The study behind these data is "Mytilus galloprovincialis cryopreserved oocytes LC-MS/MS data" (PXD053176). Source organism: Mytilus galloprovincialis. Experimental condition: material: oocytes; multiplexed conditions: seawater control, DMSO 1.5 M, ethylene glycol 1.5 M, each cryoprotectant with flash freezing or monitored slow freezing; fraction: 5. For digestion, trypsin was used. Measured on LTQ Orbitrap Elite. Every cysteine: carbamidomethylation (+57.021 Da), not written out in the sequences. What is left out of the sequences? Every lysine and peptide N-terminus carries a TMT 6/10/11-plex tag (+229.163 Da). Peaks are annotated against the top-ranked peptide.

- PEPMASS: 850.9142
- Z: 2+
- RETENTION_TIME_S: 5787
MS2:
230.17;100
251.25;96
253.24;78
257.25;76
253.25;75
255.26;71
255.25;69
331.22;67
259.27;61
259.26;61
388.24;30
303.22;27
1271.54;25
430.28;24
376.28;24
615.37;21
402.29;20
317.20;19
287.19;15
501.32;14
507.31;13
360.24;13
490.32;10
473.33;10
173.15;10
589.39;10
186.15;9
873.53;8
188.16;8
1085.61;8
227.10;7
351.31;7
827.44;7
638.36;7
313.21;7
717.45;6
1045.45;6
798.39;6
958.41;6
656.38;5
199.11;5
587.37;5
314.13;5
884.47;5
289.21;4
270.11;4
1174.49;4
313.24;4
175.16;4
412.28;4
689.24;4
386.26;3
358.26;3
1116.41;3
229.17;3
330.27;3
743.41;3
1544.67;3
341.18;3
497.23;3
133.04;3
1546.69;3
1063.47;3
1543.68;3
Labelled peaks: {"y1": 376.28, "y2": 507.31, "y3": 638.36, "y4": 798.39, "y5": 958.41, "y6": 1045.45, "y7": 1174.49, "y8": 1271.54, "b1": 331.22, "b2": 430.28, "b4": 656.38, "b5": 743.41, "b7": 1063.47, "y1-H2O": 358.26, "b2-H2O": 412.28, "a1": 303.22, "a2": 402.29, "immonium C(cam)": 133.04, "whole tag": 230.17}
Top candidate: TVPESCCMMK
Confidence: very strong, 99%
Formula: C64[13C]8H123N15[15N]2O21S4
Calculated monoisotopic mass: 1699.8171 Da
Neutral mass: 1699.814 Da
Another precursor seems to contribute: SAINPDGVQVNK (2+, m/z 850.49): b2 388.24, y2 490.32, b3 501.32, y3 589.39, b4 615.37, y4 717.45, b6 827.44, y6 873.53, b7 884.47, y8 1085.61